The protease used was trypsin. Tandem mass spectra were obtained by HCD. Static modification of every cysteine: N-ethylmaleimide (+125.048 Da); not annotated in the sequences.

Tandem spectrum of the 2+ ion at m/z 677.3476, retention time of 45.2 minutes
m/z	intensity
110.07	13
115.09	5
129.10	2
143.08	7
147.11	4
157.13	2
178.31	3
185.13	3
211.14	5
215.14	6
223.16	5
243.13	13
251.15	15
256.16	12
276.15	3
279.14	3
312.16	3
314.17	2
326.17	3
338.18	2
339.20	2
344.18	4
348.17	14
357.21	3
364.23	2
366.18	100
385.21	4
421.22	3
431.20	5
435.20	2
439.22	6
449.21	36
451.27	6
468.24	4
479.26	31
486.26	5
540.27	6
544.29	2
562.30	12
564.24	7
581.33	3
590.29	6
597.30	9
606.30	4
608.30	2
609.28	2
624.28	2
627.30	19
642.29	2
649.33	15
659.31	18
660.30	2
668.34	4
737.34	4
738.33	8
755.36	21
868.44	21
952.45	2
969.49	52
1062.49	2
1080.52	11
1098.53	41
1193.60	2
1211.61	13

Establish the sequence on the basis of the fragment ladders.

The precursor has m/z 677.3476 and charge 2+, which gives a neutral mass of 1352.681 Da.

y ladder (C-terminus first), start = water + proton (19.018):
y1 147.11: +128.09 = K
y2 276.15: +129.04 = E
y3 439.22: +163.07 = Y
y4 540.27: +101.05 = T
y5 627.30: +87.03 = S
y6 755.36: +128.06 = Q
y7 868.44: +113.08 = L/I
y8 969.49: +101.05 = T
y9 1098.53: +129.04 = E
y10 1211.61: +113.08 = L/I
Subtract the last y ion from the whole peptide (MH+): 142.08 = possibly A + A

The b ions, taken from the N-terminus, build up from a proton (1.007):
b2 143.08: +142.07 = possibly A + A
b3 256.16: +113.08 = L/I
b4 385.21: +129.05 = E
b5 486.26: +101.05 = T

Reading, N- to C-terminus: <142.07>LETLQSTYEK (unresolved stretches are given as masses). L = Leu or Ile.

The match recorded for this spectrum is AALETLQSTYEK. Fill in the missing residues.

AA accounts for the 142.07 gap (calc. 142.074).
Whole peptide: calculated 1352.682 Da, measured 1352.681.

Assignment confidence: near certain, 99%
Assignments: {"a2": 115.09, "y1-H2O": 129.10, "b2": 143.08, "y1": 147.11, "internal-AL-CO": 157.13, "internal-AL": 185.13, "internal-TL": 215.14, "internal-LE": 243.13, "b3": 256.16, "y2": 276.15, "internal-ALE": 314.17, "internal-LET-H2O": 326.17, "internal-LET": 344.18, "a4": 357.21, "b4": 385.21, "y3": 439.22, "b5-H2O": 468.24, "b5": 486.26, "y4": 540.27, "b6-H2O": 581.33, "y10-H2O++": 597.30, "y10++": 606.30, "y5": 627.30, "precursor-H2O++": 668.34, "y6-H2O": 737.34, "y6-NH3": 738.33, "y6": 755.36, "y7": 868.44, "y8": 969.49, "y9-H2O": 1080.52, "y9": 1098.53, "y10-H2O": 1193.60, "y10": 1211.61}